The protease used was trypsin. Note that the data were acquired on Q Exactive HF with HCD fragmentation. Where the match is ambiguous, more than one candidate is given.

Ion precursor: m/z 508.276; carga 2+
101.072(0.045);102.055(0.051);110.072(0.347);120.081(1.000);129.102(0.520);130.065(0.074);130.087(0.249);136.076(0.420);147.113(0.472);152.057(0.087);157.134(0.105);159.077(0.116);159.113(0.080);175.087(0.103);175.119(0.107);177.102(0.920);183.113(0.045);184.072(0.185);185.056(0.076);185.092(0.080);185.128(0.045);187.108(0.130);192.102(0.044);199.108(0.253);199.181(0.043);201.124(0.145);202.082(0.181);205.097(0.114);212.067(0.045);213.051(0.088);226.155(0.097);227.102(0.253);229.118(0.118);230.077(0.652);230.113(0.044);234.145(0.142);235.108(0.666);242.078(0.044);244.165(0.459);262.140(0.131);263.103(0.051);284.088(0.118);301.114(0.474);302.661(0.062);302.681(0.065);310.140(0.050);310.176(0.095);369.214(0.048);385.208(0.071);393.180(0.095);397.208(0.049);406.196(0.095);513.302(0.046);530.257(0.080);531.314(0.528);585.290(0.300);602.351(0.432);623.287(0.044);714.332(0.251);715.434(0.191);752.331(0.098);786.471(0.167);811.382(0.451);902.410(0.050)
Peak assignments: y1 147.113 | y2 234.145 | y5 531.314 | y6 602.351 | y7 715.434 | y8 786.471 | b2 230.077 | b3 301.114 | y1-H2O 129.102 | y1-NH3 130.087 | y5-H2O 513.302 | b2-H2O 212.067 | b2-NH3 213.051 | b3-NH3 284.088 | a2 202.082 | int(LAPS) 369.214 | int(PSIS) 385.208
Peptide: NDALAPSISK - 99%
Theoretical neutral mass: 1014.5346 Da | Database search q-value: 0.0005 | Measured neutral mass: 1014.537 Da